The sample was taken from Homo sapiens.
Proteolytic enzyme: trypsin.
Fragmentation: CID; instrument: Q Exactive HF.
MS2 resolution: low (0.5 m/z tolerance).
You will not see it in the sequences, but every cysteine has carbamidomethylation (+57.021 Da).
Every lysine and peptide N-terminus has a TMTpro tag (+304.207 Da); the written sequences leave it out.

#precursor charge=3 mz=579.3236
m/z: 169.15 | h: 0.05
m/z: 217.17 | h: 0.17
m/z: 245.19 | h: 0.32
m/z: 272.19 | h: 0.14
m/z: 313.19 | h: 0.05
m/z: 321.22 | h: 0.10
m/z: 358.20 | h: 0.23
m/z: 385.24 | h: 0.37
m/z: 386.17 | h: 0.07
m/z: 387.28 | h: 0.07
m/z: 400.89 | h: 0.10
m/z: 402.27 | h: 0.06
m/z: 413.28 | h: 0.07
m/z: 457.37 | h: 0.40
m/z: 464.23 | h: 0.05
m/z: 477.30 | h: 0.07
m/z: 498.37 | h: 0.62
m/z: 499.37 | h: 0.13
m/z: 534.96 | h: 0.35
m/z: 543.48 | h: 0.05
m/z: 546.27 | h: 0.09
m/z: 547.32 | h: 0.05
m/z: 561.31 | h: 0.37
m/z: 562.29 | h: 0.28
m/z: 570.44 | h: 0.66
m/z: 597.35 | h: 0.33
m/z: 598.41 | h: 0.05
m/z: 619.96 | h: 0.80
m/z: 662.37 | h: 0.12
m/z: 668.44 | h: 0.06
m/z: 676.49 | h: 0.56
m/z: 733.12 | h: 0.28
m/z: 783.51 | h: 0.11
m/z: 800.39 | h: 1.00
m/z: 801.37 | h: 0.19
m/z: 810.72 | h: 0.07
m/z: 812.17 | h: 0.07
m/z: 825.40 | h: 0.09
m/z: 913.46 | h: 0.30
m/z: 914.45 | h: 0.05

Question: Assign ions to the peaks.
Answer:
y2 +PR 272.19
y3 +I 385.24
y4 +I 498.37
y5 +V 597.35
y6 +A 668.44
y7 +D 783.51
b3 +LED 662.37
b4 +Y 825.40
b4 2+ 413.28
b5 2+ +Q 477.30
b6 2+ +D 534.96
b7 2+ +A 570.44
b8 2+ +V 619.96
b9 2+ +I 676.49
b10 2+ +I 733.12
b7-H2O 2+ 561.31
y3 13C 386.17
y4 13C 499.37
y5 13C 598.41

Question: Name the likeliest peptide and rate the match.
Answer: LEDYQDAVIIPR, probability 0.99

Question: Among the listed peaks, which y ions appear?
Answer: y2, y3, y4, y5, y6 and y7.

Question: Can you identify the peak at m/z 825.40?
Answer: At m/z 825.40: b4, corresponding to the first 4 residues (LEDY), charge 1+.

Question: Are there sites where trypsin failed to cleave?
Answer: No, none.